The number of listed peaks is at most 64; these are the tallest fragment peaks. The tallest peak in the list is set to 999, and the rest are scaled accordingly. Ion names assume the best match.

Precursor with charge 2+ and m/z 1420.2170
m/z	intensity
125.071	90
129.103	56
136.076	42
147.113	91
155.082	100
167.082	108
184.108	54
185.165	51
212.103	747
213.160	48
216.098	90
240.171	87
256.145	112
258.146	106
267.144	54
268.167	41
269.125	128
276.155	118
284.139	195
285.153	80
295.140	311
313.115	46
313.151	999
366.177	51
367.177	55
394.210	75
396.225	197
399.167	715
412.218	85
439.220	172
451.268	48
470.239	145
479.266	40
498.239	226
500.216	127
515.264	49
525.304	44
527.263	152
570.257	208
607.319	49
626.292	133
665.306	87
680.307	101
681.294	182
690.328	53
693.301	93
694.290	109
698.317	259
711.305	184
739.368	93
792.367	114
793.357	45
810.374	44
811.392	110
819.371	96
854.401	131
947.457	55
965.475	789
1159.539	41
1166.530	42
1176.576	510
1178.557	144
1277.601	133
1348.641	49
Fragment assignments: 129.103 [y1-H2O], 136.076 [imm. Y], 147.113 [y1], 185.165 [a2], 213.160 [b2], 258.146 [y2-H2O], 268.167 [int PGI], 269.125 [int NPG], 276.155 [y2], 295.140 [int PNT-H2O], 313.151 [int PNT], 366.177 [int PNPG], 396.225 [int PGIQ], 399.167 [int PWD], 439.220 [y3], 500.216 [int TPWD], 525.304 [b5], 527.263 [int PGIQM], 570.257 [y4], 607.319 [int PNPGIQ], 626.292 [int PWDVQ], 680.307 [y5-H2O], 681.294 [y5-NH3], 690.328 [int PGIQMY], 698.317 [y5], 711.305 [int PNTPWD], 811.392 [y6], 947.457 [y8-H2O], 965.475 [y8], 1159.539 [y10-NH3], 1176.576 [y10], 1277.601 [y11], 1348.641 [y12]
First choice: VLPNTPWDVQLDLATPNPGIQMYEK
Assignment confidence: high
Calculated mass: 2838.4262 Da; Share of listed intensity explained: 64%; Bonds covered: 12 of 24; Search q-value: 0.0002; Order not shown by the fragments: V1-L2, P3-T5, P6-L13, P16-N17, P18-G19

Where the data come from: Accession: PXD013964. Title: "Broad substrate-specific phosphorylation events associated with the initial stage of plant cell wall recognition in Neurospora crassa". organism=Neurospora crassa. Conditions of this sample: strain: FGSC 2489; genotype: wild type; medium: Vogel's salts, pre-grown on 2% sucrose; treatment: D-galacturonic acid + L-rhamnose; dose: 1 mM each; time: 2 minute. The digest was prepared with trypsin. The instrument in this experiment was Q Exactive.